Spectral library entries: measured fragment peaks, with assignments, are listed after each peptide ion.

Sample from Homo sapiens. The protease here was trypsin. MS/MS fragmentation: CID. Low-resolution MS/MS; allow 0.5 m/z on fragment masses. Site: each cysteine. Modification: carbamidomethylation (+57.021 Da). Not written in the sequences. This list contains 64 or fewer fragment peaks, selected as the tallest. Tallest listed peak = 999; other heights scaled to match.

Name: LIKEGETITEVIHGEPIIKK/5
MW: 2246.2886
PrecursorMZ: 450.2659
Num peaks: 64
199.21 157 a2
227.25 85 b2
299.93 106 y5++
336.04 57
370.27 76
371.42 40
377.48 51
378.92 110 y10+++
386.41 66
388.45 65
391.32 51
393.17 54
395.56 79
405.39 51
406.32 38
407.44 44
414.43 42
415.55 59
416.27 45
420.01 64
421.34 68
422.27 108
423.26 50
426.55 73
427.59 56
428.99 117
431.27 212
432.36 261
433.40 311
434.36 104
435.46 38
436.45 44
437.47 84
439.68 68
440.62 191
441.58 155
455.42 53
461.28 49
487.29 38
492.94 119
493.61 139
497.37 150
501.80 837
506.35 999
518.01 76
520.80 51
525.44 53
526.36 74
527.12 81
530.13 319
534.47 232
535.12 131
544.50 52
545.22 112
550.91 46
567.63 253 y10++
568.63 44
598.48 43
632.16 165 y11++
658.52 49
670.48 56 b6
682.70 513 y12++
683.59 164
771.57 57 b7
Assignment confidence: 99%